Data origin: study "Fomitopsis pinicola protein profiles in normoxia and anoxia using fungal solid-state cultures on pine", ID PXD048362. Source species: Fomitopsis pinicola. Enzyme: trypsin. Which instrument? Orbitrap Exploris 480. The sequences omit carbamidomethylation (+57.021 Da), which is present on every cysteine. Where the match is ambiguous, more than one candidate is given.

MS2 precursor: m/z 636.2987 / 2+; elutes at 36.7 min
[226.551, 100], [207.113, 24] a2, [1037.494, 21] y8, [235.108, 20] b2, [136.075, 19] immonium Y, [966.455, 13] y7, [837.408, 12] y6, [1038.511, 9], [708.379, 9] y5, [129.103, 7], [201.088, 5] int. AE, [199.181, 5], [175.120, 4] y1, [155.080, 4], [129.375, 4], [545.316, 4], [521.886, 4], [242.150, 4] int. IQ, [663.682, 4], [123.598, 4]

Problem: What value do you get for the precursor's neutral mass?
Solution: The expression (m/z − 1.00728) × 2 evaluates to 1270.583 Da.

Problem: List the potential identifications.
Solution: AYAEEYIQER, probability 0.99

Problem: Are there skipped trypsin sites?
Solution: Zero.

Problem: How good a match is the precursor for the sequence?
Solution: -0.1 ppm, based on a calculated m/z of 636.2988.